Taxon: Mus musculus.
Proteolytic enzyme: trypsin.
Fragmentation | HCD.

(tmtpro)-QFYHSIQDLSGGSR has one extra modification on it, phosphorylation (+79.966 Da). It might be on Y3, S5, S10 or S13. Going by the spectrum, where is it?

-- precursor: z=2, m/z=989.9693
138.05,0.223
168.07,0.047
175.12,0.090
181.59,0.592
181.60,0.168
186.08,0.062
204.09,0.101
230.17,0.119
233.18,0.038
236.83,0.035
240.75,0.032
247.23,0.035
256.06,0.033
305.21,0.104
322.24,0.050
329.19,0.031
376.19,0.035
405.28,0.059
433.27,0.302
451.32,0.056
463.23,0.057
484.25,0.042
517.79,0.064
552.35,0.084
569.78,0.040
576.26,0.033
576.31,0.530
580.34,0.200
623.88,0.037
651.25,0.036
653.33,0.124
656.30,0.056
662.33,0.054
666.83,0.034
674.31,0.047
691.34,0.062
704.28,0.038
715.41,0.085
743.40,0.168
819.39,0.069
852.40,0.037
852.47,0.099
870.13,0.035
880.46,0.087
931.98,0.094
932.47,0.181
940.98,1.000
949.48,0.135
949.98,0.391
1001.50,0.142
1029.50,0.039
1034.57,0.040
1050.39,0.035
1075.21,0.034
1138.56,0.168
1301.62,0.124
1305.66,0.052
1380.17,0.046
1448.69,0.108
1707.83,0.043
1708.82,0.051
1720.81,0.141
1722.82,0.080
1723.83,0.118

It is on S5, making the peptide (tmtpro)-QFYHS(ph)IQDLSGGSR. Take b3+ at 743.40 and b4+ at 880.46: this evidence fits S5 and not Y3. Judged by y6+ at 576.31, y8+ at 819.39 and y9+ at 932.47, the fit is to S5 and not to S10. The modification must be on S5, not on S13, to fit y6+ at 576.31, y8+ at 819.39 and y9+ at 932.47.

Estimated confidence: confident, 99%
Peak identities:
y1+	175.12
y4+	376.19
y5+	463.23
y6+	576.31
y7+	691.34
y8+	819.39
y9+	932.47
b1+	433.27
b2+	580.34
b3+	743.40
b4+	880.46
y7-NH3+	674.31
y10-H3PO4+	1001.50
y11-H3PO4+	1138.56
y11-H3PO4++	569.78
y12-H3PO4+	1301.62
y13-H3PO4+	1448.69
b5-H3PO4+	949.48
b8-H3PO4+	1305.66
b8-H3PO4++	653.33
a1+	405.28
a2+	552.35
a3+	715.41
a4+	852.47
precursor-H3PO4++	940.98
tag ion	305.21